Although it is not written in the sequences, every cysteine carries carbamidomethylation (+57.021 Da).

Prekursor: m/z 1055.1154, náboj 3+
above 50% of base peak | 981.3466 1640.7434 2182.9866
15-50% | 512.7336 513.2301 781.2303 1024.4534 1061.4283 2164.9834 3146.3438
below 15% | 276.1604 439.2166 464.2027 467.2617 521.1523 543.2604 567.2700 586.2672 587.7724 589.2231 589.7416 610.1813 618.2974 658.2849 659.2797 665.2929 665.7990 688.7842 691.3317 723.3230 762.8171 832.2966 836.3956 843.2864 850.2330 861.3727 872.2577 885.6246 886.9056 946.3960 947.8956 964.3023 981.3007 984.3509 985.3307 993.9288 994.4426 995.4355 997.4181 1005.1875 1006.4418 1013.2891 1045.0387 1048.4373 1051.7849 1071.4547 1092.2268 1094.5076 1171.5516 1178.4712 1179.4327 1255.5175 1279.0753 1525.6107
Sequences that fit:
  MMCGEGDSIPVSQMPVDGTFPN[Deamidated]GTSQYEK | 85%
  none of these | 15%
Mods: deamidation on N22
Elemental formula: C132H203N33O49S4
Calculated mass: 3162.3290 Da
Error: -1.5 ppm
Neutral mass: 3162.324 Da
Assigned peaks:
1640.7434 y15
981.3466 b9
2182.9866 y20
1024.4534 y9
2164.9834 y20-H2O
781.2303 b7
512.7336 y9²⁺
464.2027 y8²⁺
586.2672 y10²⁺
665.7990 y12²⁺ iso1
665.2929 y12²⁺
276.1604 y2
567.2700 y4
1006.4418 y9-H2O
439.2166 y3
543.2604 int(PVSQM)
993.9288 y18²⁺

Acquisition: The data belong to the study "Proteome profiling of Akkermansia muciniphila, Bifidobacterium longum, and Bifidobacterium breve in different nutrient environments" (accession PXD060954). The origin of the sample is Akkermansia muciniphila ATCC BAA-835. The sample: strain: ATCC BAA-835; treatment: monoculture; medium: BHI base medium; material: cell pellet; time: 24 h. Digestion was done with trypsin. The instrument in this experiment was timsTOF Pro.